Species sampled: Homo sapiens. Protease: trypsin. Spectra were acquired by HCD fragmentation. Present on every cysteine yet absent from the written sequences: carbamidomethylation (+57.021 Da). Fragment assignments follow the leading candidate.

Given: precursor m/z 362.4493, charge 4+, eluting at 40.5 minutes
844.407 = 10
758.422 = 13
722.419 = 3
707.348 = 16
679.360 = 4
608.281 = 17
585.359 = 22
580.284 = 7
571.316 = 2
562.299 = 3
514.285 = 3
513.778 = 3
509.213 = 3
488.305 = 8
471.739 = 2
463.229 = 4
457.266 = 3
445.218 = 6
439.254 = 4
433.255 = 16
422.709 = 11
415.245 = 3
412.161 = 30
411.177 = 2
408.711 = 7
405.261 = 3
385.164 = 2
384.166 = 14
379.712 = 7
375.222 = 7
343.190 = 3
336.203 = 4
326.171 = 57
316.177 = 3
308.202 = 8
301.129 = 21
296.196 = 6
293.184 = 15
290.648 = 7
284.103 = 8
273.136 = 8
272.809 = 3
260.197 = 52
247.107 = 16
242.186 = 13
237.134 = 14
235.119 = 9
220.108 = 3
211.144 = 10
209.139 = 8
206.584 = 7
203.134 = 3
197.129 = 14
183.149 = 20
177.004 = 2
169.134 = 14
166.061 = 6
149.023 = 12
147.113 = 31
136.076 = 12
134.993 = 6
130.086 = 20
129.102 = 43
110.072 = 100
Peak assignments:
147.113 → y1
260.197 → y2
375.222 → y3
488.305 → y4
585.359 → y5
293.184 → y5^2
722.419 → y6
129.102 → y1-H2O
130.086 → y1-NH3
242.186 → y2-H2O
412.161 → b3-H2O
206.584 → b3-H2O^2
509.213 → b4-H2O
608.281 → b5-H2O
707.348 → b6-H2O
844.407 → b7-H2O
422.709 → b7-H2O^2
169.134 → internal-PV-CO
183.149 → internal-PL-CO
197.129 → internal-PV
209.139 → internal-VH-CO
211.144 → internal-PL
235.119 → internal-HP
237.134 → internal-VH
273.136 → internal-YH-CO
296.196 → internal-PVV
301.129 → internal-YH
326.171 → internal-PLD
336.203 → internal-VVH
433.255 → internal-HPVV
439.254 → internal-PLDL
463.229 → internal-HPLD
110.072 → imm. H
136.076 → imm. Y
Proposed sequence: Q[+0.9840]YHPVVHPLDLK, 0.98
Monoisotopic mass: 1445.7667 Da
Precursor mass error: +1.0 ppm
Backbone bonds with an ion: 6 of 11
Precursor neutral mass: 1445.768 Da
Residues the ladder does not order: Q1-V6